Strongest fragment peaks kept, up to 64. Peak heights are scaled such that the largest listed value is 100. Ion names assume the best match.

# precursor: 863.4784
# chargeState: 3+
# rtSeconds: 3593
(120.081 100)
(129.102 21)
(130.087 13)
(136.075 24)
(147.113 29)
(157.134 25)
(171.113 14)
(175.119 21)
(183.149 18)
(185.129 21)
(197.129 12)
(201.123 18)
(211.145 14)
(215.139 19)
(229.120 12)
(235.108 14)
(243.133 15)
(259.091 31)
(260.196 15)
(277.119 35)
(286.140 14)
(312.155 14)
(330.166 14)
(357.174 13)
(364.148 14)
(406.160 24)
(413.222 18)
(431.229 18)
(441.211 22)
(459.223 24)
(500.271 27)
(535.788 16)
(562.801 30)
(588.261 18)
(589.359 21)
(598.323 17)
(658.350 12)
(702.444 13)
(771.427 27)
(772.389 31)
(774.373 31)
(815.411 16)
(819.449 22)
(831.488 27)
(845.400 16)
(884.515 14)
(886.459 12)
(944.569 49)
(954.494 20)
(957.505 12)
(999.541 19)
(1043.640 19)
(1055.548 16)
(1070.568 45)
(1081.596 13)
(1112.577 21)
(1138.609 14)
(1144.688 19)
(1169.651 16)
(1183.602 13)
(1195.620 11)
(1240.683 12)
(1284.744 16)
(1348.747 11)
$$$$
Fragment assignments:
m/z 944.569: y8
m/z 1070.568: b10
m/z 147.113: y1
m/z 500.271: b9++
m/z 771.427: b7
m/z 831.488: y7
m/z 157.134: a2
m/z 185.129: b2
m/z 589.359: y5
m/z 129.102: y1-H2O
m/z 999.541: b9
m/z 1043.640: y9
m/z 1144.688: y10
m/z 1284.744: y12-CH4SO
m/z 1169.651: b11
m/z 535.788: b10++
m/z 260.196: y2
m/z 312.155: ELS-H2O internal
m/z 286.140: DAV internal
m/z 330.166: ELS internal
m/z 884.515: b8
m/z 130.087: y1-NH3
m/z 702.444: y6
m/z 658.350: b6
m/z 1240.683: b12
m/z 1348.747: y12
Rank 1: ALSKEEILDAVAGM[Oxidation]TVLELSELIK
Chance of being right: 0.99
Lower-ranked matches: n/a
PTMs: oxidation on M14 | Calculated mass: 2587.4030 Da | Explained intensity: 40% | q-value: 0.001 | Order not fixed by the main ion series: A1-L2, S3-E6, G13-M14, S20-L22

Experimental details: The protease used was trypsin. Source instrument: Q Exactive HF.